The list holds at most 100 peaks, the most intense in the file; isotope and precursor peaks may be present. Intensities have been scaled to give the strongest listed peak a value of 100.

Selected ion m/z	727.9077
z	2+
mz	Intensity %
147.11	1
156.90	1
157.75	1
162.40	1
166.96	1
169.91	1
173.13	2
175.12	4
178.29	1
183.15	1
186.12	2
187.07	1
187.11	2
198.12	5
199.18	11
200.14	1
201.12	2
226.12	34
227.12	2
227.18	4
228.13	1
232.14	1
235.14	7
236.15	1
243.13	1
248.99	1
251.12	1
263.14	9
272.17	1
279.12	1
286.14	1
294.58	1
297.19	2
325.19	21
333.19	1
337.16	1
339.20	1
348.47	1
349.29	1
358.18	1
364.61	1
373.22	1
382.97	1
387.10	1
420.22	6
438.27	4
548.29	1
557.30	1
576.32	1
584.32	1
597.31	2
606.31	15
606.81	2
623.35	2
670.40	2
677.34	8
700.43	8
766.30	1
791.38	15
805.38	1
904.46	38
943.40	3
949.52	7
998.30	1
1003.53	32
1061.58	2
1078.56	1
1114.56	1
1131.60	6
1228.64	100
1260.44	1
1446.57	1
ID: LLPQVLNAWSTGR
Assignment confidence: 0.99
Mods: none; Elemental formula: C66H107N19O18; Precursor mass error: -2.3 ppm; Explained intensity: 80%; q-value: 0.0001; Organism: Mus musculus; Measured neutral mass: 1453.801 Da
Fragment assignments: 175.12 y1 | 198.12 internal-PQ-CO | 199.18 a2 | 200.14 internal-QV-CO | 226.12 internal-PQ | 227.12 internal-PQ+i | 227.18 b2 | 228.13 internal-QV | 232.14 y2 | 325.19 internal-PQV | 333.19 y3 | 339.20 internal-LPQ | 420.22 y4 | 438.27 internal-LPQV | 557.30 y10-H2O(2+) | 606.31 y5 | 623.35 internal-PQVLNA | 677.34 y6 | 791.38 y7 | 904.46 y8 | 1003.53 y9 | 1114.56 y10-NH3 | 1131.60 y10 | 1228.64 y11

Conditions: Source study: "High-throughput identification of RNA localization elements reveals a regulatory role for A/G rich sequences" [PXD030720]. Sample: Mus musculus. The digest was prepared with trypsin. Note that the instrument was Q Exactive HF. The peak lists were processed by MaxQuant, which moves fragments of known charge to their 1+ m/z.